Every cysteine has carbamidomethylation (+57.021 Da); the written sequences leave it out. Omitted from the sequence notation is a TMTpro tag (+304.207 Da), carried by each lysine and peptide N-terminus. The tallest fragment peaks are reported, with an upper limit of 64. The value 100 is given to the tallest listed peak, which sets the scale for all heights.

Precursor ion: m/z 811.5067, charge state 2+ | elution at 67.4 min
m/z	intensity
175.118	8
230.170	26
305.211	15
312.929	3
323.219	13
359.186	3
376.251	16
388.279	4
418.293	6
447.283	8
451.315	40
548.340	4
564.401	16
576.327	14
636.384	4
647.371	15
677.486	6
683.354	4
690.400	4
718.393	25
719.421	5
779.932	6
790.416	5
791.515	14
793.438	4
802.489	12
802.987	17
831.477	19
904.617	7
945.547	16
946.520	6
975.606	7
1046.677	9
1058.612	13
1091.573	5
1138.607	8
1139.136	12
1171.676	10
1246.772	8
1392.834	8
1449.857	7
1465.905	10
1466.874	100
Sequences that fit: {"AAEAAINILK": "secure, 99%"}
PTMs: only the fixed ones; Backbone bonds with an ion: 9 of 9; Precursor neutral mass: 1620.999 Da
Annotated peaks: 451.32: y1 | 564.40: y2 | 677.49: y3 | 904.62: y5 | 1046.68: y7 | 1246.77: y9 | 376.25: b1 | 447.28: b2 | 576.33: b3 | 647.37: b4 | 718.39: b5 | 831.48: b6 | 945.55: b7 | 1058.61: b8 | 548.34: a3 | 802.99: precursor-NH3++ | 305.21: tag ion

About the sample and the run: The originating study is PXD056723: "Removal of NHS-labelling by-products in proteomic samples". Species in the dataset: Homo sapiens and Bos taurus. Sample details: strain: Expi293; material: cell line tryptic peptides; treatment: Tris quench. Protein digestion was performed with trypsin. Mass spectrometer: Orbitrap Ascend. Fragmentation method: HCD.